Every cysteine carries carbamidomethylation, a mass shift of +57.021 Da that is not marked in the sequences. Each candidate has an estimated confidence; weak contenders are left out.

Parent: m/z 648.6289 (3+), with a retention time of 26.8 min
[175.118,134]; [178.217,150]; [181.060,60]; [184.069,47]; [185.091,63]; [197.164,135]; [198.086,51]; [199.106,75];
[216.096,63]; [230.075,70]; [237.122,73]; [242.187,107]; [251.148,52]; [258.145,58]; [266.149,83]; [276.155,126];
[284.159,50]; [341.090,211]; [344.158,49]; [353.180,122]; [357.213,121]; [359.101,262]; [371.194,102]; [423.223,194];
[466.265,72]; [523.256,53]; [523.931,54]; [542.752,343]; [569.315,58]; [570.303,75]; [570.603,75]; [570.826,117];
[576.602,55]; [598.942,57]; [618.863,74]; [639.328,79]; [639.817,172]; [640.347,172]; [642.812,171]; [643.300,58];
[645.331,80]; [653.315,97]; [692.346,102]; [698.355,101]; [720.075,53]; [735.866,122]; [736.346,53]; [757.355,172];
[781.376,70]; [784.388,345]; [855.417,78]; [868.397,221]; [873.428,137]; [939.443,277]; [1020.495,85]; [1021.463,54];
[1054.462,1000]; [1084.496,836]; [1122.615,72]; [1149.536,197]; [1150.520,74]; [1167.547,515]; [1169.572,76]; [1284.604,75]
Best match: ESCPSVSIPSSDEHREK
Reliability: firm, 99%
Elemental formula: C78H126N24O32S | Precursor mass error: -2.2 ppm | Taxon: Homo sapiens | Precursor neutral mass: 1942.865 Da | Order not shown by the fragments: E1-S2, S7-I8, P9-D12, H14-R15, E16-K17
Peak annotations: 258.145 -> y2-H2O; 266.149 -> int PSV-H2O; 276.155 -> y2; 284.159 -> int PSV; 359.101 -> b3-H2O; 371.194 -> int PSVS; 542.752 -> y9(2+); 569.315 -> y4; 576.602 -> y15(3+); 642.812 -> y11(2+); 692.346 -> y12(2+); 698.355 -> y5; 735.866 -> y13(2+); 784.388 -> y14(2+); 1084.496 -> y9; 1284.604 -> y11
Looks chimeric with: KIDASQTEFEK/2 at m/z 648.33, with 242.187 -> b2; 357.213 -> b3; 423.223 -> y3; 653.315 -> y5; 781.376 -> y6; 868.397 -> y7; 873.428 -> b8; 939.443 -> y8; 1020.495 -> b9; 1054.462 -> y9; 1149.536 -> b10; 1167.547 -> y10

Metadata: The sample is from Homo sapiens. The sample: material: retinal pigment epithelium, organelle-enriched fraction; clinical group: early AMD (Minnesota Grading System stage 2). enzyme=trypsin. Run on Orbitrap Fusion Lumos.